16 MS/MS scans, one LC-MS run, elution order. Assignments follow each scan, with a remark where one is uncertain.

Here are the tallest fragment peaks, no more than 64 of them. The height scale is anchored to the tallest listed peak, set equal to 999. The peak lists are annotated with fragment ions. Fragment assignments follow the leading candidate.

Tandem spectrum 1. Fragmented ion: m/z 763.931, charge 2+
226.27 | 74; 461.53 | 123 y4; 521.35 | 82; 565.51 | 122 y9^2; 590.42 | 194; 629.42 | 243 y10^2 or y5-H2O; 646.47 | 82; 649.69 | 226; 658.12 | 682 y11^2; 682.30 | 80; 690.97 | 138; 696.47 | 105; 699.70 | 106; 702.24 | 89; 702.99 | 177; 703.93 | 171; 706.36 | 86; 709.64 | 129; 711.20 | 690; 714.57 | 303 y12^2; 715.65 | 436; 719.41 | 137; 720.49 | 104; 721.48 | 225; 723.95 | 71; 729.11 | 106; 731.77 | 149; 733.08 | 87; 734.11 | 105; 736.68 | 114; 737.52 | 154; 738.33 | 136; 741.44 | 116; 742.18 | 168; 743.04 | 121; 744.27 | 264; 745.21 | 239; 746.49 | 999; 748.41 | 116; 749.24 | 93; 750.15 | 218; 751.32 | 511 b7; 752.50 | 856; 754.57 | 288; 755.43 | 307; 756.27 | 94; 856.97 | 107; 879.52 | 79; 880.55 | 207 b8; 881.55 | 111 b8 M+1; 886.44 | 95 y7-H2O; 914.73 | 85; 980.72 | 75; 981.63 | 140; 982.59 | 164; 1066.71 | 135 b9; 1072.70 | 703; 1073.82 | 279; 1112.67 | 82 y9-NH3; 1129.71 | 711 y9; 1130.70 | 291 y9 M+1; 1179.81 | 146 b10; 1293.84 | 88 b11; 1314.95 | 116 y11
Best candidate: VLGKPKQEE[Carbamidomethyl]LNSK
ID confidence: 0.30
Competing matches: VLGKPK[Carbamidomethyl]QEELNSK [0.25]; VLGKPKQE[Carbamidomethyl]ELNSK [0.15]; something else [0.30]
The site of the modification is ambiguous.
Precursor neutral mass: 1525.847 Da

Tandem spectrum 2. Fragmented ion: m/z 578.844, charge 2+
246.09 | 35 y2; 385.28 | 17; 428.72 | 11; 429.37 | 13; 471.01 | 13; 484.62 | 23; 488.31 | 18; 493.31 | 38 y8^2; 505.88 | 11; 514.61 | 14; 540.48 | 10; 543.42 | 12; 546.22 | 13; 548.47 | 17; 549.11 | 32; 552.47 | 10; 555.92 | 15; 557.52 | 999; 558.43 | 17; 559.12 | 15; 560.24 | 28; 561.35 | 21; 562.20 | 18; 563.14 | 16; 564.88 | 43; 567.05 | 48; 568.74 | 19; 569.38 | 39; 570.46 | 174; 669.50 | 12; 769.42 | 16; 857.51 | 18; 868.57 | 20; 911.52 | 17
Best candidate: K[Carbamyl]QIQKLEAR
ID confidence: 0.35
Competing matches: something else [0.65]
Precursor neutral mass: 1155.673 Da

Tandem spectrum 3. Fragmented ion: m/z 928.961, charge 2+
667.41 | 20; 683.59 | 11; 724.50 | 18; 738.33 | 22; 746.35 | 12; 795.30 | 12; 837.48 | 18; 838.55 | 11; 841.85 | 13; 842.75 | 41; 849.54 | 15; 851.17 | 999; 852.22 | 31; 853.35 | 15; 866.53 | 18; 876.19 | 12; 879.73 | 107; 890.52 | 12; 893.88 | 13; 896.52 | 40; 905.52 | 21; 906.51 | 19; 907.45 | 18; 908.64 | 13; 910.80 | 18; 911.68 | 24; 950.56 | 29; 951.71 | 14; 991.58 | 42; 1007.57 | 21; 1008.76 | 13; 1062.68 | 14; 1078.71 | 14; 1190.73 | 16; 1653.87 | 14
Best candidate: none found
Precursor neutral mass: 1855.907 Da

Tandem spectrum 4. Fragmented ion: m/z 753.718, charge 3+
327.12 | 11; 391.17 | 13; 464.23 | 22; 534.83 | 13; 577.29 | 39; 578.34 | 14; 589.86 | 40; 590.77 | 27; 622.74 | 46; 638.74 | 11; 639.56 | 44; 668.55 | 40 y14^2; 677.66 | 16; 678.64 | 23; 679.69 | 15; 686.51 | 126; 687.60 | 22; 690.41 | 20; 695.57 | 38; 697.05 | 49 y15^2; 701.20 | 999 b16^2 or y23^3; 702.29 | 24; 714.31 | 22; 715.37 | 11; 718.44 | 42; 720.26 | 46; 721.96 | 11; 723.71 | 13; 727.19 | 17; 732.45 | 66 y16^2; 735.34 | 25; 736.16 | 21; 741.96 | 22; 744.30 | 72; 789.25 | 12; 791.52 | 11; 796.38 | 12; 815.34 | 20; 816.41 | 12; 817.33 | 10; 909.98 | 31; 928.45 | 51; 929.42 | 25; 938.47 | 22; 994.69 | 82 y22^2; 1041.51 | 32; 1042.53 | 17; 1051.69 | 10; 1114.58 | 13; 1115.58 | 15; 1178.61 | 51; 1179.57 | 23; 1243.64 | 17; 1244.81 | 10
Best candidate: TGP[Oxidation]P[Oxidation]GPSGIAGPP[Oxidation]GPP[Oxidation]GAAGKEGIR
ID confidence: 0.30
Competing matches: something else [0.70]
Precursor neutral mass: 2258.132 Da

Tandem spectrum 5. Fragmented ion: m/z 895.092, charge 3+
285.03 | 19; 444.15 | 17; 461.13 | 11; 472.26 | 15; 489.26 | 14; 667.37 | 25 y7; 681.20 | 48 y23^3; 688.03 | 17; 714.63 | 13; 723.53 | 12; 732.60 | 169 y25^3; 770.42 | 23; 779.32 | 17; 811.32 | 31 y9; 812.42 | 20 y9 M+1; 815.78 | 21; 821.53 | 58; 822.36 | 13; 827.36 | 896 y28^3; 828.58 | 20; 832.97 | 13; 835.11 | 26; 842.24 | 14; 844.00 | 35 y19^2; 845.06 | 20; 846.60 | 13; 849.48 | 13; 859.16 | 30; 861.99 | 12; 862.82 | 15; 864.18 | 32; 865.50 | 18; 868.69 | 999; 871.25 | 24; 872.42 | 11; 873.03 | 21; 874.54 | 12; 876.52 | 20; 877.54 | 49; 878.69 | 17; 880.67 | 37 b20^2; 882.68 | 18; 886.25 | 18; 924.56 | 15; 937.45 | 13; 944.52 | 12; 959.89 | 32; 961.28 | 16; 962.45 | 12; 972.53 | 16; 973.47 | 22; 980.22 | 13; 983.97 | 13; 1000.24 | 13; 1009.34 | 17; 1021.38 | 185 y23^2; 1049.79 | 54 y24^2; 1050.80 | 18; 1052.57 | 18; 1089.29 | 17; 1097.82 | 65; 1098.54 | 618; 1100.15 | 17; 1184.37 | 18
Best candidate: GFP[Oxidation]GNPGPP[Oxidation]GSP[Oxidation]GAAGHQGAIGSP[Oxidation]GPAGPR
ID confidence: 0.30
Competing matches: something else [0.70]
Precursor neutral mass: 2682.254 Da

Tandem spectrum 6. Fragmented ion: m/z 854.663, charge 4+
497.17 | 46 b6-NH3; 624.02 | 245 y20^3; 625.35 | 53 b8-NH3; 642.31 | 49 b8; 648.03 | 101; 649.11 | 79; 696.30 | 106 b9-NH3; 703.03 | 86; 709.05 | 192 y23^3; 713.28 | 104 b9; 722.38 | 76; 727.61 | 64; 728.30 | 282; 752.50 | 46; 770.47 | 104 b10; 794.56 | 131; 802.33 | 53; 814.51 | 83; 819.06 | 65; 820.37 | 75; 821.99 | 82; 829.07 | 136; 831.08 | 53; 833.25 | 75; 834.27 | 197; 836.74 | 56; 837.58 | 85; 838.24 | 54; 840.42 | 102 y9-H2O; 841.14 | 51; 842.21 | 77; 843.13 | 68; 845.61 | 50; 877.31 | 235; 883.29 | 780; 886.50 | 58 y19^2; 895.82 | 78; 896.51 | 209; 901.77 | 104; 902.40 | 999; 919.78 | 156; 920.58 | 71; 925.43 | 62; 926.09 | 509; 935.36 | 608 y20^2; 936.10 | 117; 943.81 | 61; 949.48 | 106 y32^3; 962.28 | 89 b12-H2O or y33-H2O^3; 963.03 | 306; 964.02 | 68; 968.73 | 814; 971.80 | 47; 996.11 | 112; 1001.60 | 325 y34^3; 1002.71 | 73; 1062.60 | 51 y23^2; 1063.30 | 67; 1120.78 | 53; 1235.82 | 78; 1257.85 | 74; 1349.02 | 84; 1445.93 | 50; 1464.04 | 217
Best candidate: GNDGAVGAAGPP[Oxidation]GPTGPTGPP[Oxidation]GFP[Oxidation]GAVGAKGEAGP[Oxidation]QGAR
ID confidence: 0.20
Competing matches: GNDGAVGAAGPP[Oxidation]GPTGPTGP[Oxidation]P[Oxidation]GFP[Oxidation]GAVGAKGEAGPQGAR [0.10]; something else [0.70]
The site of the modification is ambiguous.
Precursor neutral mass: 3414.623 Da

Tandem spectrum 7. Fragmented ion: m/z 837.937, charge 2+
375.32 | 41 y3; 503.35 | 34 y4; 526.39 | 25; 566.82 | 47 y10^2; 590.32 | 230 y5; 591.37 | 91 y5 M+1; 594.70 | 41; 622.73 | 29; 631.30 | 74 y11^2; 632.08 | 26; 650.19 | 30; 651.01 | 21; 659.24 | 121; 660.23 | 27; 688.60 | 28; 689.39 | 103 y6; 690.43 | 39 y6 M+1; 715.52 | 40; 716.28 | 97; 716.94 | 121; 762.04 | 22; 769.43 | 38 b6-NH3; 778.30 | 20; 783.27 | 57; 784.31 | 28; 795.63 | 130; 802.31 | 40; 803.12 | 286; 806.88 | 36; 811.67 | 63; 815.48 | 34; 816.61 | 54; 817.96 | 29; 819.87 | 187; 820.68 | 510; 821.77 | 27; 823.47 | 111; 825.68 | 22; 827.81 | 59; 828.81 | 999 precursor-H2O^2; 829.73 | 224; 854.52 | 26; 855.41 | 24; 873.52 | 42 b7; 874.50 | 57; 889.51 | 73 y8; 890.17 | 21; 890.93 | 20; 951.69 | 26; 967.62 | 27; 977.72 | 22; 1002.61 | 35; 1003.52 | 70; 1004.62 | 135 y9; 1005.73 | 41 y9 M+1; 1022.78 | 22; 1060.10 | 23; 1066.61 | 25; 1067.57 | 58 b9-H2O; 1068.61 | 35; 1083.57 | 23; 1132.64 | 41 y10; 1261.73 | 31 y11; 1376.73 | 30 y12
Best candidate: [Carbamidomethyl]-QLDEKDSLVSQLSR
ID confidence: 0.60
Competing matches: QLD[Carbamidomethyl]EKDSLVSQLSR [0.10]; something else [0.30]
The site of the modification is ambiguous.
Precursor neutral mass: 1673.859 Da

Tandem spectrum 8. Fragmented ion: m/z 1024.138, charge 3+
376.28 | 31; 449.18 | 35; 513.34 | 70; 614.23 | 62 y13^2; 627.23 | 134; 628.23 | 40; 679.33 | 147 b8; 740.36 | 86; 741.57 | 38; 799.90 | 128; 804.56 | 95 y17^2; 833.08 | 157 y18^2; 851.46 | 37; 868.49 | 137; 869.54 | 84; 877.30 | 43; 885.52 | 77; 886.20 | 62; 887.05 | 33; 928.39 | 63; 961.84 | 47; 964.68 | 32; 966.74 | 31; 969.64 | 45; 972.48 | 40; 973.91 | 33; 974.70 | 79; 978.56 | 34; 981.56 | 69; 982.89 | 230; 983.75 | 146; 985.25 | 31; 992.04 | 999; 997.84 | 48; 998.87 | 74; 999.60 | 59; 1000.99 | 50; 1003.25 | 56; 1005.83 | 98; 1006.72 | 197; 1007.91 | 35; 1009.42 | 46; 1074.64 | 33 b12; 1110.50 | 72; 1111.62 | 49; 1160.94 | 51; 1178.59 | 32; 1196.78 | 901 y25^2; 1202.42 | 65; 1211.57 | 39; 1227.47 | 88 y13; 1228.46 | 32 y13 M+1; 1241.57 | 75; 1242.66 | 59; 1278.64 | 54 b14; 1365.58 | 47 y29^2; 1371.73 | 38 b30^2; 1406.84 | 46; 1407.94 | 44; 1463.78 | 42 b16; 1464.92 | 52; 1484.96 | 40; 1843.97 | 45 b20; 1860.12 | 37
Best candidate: GLP[Oxidation]GP[Oxidation]PGAP[Oxidation]GPQGFQGPPGEP[Oxidation]GEPGGSGPM[Oxidation]GPR
ID confidence: 0.15
Competing matches: GLP[Oxidation]GPP[Oxidation]GAP[Oxidation]GPQGFQGPPGEPGEPGGSGP[Oxidation]M[Oxidation]GPR [0.10]; GLP[Oxidation]GP[Oxidation]PGAP[Oxidation]GPQGFQGPPGEP[Oxidation]GEPGGSGP[Oxidation]MGPR [0.10]; something else [0.65]
The site of the modification is ambiguous.
Precursor neutral mass: 3069.392 Da

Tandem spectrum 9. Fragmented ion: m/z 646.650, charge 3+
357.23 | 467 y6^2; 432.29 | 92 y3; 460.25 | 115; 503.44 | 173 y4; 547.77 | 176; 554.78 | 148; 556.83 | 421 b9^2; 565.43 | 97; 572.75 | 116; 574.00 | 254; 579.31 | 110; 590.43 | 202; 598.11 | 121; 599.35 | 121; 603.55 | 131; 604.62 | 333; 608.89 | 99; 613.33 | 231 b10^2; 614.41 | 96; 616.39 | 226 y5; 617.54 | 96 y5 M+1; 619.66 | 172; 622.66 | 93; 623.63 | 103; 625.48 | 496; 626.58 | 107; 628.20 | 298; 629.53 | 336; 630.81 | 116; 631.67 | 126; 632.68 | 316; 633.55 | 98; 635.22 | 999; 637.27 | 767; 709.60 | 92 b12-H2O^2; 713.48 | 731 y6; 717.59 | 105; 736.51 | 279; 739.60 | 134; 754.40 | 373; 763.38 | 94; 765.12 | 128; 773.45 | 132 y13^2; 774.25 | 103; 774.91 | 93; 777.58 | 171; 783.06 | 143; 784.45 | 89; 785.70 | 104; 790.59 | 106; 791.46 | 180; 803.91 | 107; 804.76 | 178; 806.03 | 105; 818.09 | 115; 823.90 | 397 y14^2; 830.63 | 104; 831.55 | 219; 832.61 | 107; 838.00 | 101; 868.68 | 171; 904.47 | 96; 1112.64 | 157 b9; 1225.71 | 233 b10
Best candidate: [Carbamidomethyl]-AYTGREFDDLPLAEQR
ID confidence: 0.70
Competing matches: something else [0.30]
Precursor neutral mass: 1936.928 Da

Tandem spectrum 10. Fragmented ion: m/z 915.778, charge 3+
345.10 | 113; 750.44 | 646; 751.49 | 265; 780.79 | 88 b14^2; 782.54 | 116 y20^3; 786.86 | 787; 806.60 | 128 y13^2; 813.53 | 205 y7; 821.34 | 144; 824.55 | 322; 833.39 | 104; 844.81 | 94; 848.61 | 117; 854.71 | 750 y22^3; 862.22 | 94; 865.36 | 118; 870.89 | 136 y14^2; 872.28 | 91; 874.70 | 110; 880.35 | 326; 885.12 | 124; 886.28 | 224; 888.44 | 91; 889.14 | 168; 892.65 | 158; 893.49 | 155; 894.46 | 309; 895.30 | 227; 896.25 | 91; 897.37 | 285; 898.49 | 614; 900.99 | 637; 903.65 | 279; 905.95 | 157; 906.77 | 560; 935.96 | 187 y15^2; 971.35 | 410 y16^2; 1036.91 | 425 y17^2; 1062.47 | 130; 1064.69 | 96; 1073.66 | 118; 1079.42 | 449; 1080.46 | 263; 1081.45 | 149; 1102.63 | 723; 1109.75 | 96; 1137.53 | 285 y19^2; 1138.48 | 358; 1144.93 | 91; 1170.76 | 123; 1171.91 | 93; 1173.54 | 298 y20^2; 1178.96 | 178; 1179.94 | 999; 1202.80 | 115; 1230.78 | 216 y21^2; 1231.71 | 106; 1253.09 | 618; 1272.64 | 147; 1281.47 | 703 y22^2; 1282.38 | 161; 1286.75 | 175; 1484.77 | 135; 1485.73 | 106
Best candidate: AITDAAMMAEELK[Carbamidomethyl]KEQDTSAHLER
ID confidence: 0.10
Competing matches: AITDAAMMAEELKK[Carbamidomethyl]EQDTSAHLER [0.10]; AITDAAMMAEELKKEQD[Carbamidomethyl]TSAHLER [0.05]; AITDAAMMAEELKKE[Carbamidomethyl]QDTSAHLER [0.05]; something else [0.70]
The site of the modification is ambiguous.
Precursor neutral mass: 2744.312 Da

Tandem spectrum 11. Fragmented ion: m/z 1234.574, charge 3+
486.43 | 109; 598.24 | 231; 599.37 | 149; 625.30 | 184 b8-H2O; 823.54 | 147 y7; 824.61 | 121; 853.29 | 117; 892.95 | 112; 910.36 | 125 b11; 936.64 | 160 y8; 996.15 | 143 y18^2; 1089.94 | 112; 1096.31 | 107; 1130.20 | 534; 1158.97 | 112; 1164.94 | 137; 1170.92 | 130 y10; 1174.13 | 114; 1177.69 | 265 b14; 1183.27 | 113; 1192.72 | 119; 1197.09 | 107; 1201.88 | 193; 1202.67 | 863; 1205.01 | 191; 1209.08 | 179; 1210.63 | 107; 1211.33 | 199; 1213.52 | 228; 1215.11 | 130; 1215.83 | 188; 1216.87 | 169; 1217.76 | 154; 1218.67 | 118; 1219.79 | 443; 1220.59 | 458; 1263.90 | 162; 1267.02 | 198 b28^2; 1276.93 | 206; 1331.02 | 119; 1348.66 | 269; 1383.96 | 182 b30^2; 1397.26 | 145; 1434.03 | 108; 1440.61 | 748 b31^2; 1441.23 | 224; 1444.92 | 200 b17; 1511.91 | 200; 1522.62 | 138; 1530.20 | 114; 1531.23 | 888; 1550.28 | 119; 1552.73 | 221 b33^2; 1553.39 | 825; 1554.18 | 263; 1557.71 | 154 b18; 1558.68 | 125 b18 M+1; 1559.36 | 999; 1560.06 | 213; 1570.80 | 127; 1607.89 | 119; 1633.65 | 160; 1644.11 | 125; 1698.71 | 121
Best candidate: TGDSGPAGPP[Oxidation]GPP[Oxidation]GP[Oxidation]PGP[Oxidation]PGPPSGGYDFSFLPQPPQEK
ID confidence: 0.30
Competing matches: something else [0.70]
Precursor neutral mass: 3700.700 Da

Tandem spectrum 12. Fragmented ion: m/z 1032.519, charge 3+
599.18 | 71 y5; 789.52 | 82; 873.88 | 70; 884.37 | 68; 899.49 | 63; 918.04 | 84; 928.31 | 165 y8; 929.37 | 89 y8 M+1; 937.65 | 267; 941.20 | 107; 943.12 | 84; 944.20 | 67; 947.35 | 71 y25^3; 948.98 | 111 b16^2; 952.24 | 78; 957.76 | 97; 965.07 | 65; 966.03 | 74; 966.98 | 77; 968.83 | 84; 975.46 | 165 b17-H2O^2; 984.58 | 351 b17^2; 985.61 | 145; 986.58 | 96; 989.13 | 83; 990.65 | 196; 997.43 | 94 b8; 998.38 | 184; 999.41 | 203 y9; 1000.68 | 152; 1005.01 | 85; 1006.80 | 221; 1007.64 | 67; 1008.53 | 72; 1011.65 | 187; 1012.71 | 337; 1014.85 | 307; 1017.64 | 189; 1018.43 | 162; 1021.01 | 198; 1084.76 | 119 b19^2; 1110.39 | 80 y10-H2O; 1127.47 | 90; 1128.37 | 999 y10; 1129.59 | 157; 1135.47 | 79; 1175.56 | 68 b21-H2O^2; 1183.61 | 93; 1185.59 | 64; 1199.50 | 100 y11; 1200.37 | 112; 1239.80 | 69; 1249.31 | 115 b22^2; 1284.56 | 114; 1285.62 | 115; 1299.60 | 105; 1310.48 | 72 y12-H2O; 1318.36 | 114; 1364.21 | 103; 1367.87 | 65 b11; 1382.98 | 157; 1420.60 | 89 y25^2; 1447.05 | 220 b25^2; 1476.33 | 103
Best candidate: KQLEAEK[Carbamidomethyl]LELQSALEEAEASLEHEEGK
ID confidence: 0.20
Competing matches: KQLEAEKLE[Carbamidomethyl]LQSALEEAEASLEHEEGK [0.15]; KQLEAE[Carbamidomethyl]KLELQSALEEAEASLEHEEGK [0.10]; [Carbamidomethyl]-KQLEAEKLELQSALEEAEASLEHEEGK [0.10]; something else [0.45]
The site of the modification is ambiguous.
Precursor neutral mass: 3094.535 Da

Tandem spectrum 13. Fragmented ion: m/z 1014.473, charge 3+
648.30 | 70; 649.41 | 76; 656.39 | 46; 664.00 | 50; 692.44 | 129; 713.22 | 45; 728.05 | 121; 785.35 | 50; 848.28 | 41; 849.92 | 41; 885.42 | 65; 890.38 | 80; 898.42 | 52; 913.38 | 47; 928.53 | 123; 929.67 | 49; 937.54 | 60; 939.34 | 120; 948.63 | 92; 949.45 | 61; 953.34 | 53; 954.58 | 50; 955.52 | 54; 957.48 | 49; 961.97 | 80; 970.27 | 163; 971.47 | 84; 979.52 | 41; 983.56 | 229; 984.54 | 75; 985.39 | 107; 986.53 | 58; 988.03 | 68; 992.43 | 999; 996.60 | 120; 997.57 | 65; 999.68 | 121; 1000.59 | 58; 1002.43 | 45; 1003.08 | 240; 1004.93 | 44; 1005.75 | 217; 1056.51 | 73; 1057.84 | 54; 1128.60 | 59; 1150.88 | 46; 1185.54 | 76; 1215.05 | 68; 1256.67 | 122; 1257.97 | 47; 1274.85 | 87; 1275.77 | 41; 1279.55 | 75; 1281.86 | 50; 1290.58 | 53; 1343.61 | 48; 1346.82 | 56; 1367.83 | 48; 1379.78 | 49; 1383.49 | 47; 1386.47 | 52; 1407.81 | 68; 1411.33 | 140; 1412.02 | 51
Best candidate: unidentified
Precursor neutral mass: 3040.397 Da

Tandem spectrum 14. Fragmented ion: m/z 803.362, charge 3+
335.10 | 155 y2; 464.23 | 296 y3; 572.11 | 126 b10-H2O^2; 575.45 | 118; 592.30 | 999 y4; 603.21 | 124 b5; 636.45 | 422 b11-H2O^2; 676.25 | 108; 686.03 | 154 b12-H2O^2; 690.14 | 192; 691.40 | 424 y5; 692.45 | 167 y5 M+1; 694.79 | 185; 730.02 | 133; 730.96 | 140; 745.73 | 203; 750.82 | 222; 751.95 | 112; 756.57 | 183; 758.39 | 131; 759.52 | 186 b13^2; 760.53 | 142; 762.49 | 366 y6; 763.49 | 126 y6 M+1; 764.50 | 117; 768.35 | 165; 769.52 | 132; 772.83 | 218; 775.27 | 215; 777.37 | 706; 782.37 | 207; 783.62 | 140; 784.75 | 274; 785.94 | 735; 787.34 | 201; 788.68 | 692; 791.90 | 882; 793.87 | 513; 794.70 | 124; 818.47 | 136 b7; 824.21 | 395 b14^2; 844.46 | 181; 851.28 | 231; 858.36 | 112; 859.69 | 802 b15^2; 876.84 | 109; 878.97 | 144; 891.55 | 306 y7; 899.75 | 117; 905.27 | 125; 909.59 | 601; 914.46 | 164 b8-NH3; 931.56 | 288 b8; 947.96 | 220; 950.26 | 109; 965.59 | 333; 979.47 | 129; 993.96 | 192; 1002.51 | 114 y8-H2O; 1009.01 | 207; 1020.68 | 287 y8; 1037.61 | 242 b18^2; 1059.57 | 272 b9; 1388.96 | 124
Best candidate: [Carbamidomethyl]-MDADLSQLQTEVEEAVQEC[Carbamidomethyl]R
ID confidence: 0.40
Competing matches: MD[Carbamidomethyl]ADLSQLQTEVEEAVQEC[Carbamidomethyl]R [0.10]; MDAD[Carbamidomethyl]LSQLQTEVEEAVQEC[Carbamidomethyl]R [0.10]; M[Carbamidomethyl]DADLSQLQTEVEEAVQEC[Carbamidomethyl]R [0.10]; something else [0.30]
The site of the modification is ambiguous.
Precursor neutral mass: 2407.064 Da

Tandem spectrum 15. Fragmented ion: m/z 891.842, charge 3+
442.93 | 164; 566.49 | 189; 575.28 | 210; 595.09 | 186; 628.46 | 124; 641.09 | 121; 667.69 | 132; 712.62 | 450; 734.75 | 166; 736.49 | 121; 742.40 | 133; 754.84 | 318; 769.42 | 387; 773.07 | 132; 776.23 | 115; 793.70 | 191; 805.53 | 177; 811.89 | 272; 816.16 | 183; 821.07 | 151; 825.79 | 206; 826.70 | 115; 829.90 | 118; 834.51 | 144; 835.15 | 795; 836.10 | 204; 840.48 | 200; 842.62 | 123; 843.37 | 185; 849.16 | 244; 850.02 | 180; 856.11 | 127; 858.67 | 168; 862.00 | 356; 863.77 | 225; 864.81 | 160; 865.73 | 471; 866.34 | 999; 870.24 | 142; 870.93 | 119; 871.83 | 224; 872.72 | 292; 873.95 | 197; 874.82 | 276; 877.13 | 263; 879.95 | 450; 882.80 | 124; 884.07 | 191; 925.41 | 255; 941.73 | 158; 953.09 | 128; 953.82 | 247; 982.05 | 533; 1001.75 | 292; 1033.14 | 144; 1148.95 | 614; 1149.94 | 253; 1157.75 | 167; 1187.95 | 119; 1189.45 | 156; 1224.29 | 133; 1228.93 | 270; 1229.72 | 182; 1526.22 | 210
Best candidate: not identified
Precursor neutral mass: 2672.504 Da

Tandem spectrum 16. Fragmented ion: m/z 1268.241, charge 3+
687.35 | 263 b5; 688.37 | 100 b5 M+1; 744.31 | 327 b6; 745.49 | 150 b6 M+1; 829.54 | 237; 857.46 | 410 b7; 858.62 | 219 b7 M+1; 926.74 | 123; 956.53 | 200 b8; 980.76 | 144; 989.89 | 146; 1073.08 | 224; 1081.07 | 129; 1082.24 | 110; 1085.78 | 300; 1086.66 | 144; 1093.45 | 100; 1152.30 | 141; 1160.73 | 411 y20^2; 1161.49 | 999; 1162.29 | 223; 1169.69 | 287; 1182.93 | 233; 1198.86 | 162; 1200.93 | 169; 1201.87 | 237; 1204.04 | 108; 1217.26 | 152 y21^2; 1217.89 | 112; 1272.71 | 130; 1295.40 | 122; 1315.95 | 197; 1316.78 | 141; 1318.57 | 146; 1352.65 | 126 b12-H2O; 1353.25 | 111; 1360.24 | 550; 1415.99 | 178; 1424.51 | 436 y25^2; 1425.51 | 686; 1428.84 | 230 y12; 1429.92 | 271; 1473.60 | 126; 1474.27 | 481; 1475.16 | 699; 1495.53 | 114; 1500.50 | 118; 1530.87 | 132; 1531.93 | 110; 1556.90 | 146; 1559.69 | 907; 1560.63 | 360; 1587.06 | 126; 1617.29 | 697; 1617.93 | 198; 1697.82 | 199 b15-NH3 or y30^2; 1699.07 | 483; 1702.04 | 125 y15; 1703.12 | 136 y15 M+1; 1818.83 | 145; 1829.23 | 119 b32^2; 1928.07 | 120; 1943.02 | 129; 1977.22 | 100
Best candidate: C[Pyro-carbamidomethyl]HQYDGLVELATIC[Carbamidomethyl]ALC[Carbamidomethyl]NDSALDYNEAKGVYEK
ID confidence: 0.70
Competing matches: something else [0.30]
Precursor neutral mass: 3801.701 Da

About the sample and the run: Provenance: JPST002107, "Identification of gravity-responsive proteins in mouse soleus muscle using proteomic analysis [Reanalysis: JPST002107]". The sample was sourced from Mus musculus. Soleus muscle proteins, apparently split into soluble and insoluble fractions, tryptic digestion, LC-MS/MS data-dependent acquisition on LTQ Orbitrap Elite; Mascot search against UniProt, 1% FDR; label-free quantification in Progenesis. Sample details: strain: C57BL/6J; material: soleus muscle; treatment: hindlimb unloading. The proteins had been digested by trypsin. The data come from LTQ Orbitrap Elite. Fragments were measured at unit resolution, so match them within 0.5 m/z.